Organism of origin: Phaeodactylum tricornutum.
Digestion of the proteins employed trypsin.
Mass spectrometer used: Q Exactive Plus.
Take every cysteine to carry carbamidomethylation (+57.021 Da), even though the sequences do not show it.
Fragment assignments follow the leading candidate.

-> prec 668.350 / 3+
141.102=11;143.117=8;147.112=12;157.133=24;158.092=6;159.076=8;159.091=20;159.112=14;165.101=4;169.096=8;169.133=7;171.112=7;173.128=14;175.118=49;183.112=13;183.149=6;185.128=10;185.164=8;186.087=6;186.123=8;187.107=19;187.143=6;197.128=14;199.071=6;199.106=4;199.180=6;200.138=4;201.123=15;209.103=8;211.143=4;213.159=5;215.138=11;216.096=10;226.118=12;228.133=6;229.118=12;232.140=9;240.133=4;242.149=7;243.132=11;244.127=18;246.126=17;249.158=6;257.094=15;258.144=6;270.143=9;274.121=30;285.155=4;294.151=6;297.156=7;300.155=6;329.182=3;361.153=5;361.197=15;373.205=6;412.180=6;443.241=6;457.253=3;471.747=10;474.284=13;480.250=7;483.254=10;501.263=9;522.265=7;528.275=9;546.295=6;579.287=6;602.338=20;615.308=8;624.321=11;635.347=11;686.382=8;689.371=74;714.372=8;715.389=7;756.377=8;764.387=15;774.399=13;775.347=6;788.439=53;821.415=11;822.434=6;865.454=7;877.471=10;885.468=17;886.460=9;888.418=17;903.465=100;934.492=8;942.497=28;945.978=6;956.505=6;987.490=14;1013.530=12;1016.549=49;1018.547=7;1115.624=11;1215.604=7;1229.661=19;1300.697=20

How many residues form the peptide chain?
17 residues in total.

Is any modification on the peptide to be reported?
None to report.

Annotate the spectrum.
y1 +R: 175.118
y2 +W: 361.197
y3 +L: 474.284
y4 +Q: 602.338
y5 +S: 689.371
y6 +V: 788.439
y7 +D: 903.465
y8 +L: 1016.549
y9 +V: 1115.624
y10 +N: 1229.661
y11 +A: 1300.697
b2 +LC: 274.121
b3 +S: 361.153
b8: 888.418
b9 +V: 987.490
b11 +LD: 1215.604
y1-NH3: 158.092
y3-NH3: 457.253
a2: 246.126
int(SV-CO): 159.112
int(SV-H2O): 169.096
int(VL-CO): 185.164
int(AN): 186.087
int(SV): 187.107
int(KA): 200.138
int(LD-CO): 201.123
int(VL): 213.159
int(SQ): 216.096
int(LD): 229.118
int(QL): 242.149
int(DK): 244.127
int(ANV): 285.155
int(SQL): 329.182
Imm-W: 159.091

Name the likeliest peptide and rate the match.
LCSVDKANVLDVSQLWR
P(correct): 99%

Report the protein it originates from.
3-isopropylmalate dehydrogenase (IPMDH, B7G1X8), residues 230 to 246.

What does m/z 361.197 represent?
The m/z 361.197 peak is y2, meaning the last 2 residues (WR), charge 1+.

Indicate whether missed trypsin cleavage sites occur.
Uncut after K6; total 1.